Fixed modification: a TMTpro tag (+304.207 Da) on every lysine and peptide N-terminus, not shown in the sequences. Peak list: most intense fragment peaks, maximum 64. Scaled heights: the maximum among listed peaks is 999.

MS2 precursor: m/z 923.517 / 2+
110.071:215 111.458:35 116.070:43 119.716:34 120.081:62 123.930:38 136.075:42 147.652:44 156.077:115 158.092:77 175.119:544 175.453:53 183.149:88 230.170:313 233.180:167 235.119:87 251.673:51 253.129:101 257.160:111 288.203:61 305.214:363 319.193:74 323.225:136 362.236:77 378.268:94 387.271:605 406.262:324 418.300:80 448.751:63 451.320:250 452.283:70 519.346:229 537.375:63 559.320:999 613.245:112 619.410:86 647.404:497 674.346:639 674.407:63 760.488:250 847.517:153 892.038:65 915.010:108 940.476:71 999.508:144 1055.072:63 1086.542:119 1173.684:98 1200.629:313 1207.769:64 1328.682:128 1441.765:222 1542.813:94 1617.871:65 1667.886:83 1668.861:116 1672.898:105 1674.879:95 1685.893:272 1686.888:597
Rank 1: TLQISPLDN[+0.9840]GDLVR
Chance of being right: 0.99
Modifications: deamidation on N9
Calculated monoisotopic mass: 1845.0168 Da
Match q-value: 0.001
From protein: Tyrosine-protein phosphatase non-receptor type 6 (Ptpn6, P29351)
Precursor neutral mass: 1845.019 Da
Residues whose order the peaks leave open: P6-D8, G10-D11, L12-V13
Ion assignments:
  559.320 y(5)
  674.346 y(6)
  387.271 y(3)
  175.119 y(1)
  647.404 b(3)
  305.214 cleaved tag
  406.262 b(1)
  760.488 b(4)
  519.346 b(2)
  847.517 b(5)
  999.508 y(9)
  1086.542 y(10)
  613.245 int. PLDN[+0.9840]GD
  257.160 y(2)-NH3
  915.010 parent-NH3 2+
  378.268 a(1)
  619.410 a(3)
  158.092 y(1)-NH3

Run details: The sample was taken from Mus musculus. Recorded for this sample: strain: C57BL/6J; genotype: wild type; mixed in run: ages 6, 15, 24 and 30 months. The digestion used trypsin. The instrument in this experiment was Orbitrap Fusion Lumos.